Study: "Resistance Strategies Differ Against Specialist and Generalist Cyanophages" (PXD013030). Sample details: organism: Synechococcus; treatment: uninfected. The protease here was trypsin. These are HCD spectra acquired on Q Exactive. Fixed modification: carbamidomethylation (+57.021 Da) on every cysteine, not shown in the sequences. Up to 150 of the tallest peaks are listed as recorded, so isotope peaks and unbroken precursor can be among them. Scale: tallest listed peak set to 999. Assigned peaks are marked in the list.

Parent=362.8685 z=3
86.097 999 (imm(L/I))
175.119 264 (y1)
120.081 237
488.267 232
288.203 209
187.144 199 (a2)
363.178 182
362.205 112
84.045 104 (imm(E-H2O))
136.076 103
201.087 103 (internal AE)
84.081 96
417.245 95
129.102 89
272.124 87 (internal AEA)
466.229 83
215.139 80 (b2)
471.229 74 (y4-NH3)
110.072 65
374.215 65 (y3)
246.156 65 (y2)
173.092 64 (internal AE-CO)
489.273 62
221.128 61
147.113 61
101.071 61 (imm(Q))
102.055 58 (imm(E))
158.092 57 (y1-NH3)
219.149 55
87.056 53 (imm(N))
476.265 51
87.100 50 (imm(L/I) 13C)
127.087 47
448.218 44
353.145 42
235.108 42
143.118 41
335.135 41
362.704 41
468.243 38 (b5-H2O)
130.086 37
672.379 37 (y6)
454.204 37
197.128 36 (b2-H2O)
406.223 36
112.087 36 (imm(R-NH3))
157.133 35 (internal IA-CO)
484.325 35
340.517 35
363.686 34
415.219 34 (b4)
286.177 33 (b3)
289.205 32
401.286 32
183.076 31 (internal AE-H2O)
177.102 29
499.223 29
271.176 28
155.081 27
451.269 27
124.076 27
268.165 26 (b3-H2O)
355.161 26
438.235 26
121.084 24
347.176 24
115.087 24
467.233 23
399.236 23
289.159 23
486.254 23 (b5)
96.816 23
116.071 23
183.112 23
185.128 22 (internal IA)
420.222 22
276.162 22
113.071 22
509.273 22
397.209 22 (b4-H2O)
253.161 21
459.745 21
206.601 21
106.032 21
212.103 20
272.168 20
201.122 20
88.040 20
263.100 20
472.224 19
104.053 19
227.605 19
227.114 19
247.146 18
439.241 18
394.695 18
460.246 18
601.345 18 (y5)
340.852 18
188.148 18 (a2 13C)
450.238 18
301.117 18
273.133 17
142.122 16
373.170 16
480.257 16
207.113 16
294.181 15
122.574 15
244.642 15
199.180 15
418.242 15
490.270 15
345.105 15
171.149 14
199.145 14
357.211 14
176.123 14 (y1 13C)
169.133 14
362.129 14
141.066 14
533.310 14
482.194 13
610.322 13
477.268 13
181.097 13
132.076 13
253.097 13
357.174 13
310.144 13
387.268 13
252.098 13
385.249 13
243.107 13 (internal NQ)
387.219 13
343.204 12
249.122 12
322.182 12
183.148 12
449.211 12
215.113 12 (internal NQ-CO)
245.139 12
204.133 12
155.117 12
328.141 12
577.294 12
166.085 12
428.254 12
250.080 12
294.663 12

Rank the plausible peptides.
TIAEAINQAR (prob. 99%)

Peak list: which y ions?
y1, y2, y3, y5 and y6.

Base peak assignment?
The ion observed at m/z 86.097 is imm(L/I). It represents the immonium ion of leucine or isoleucine.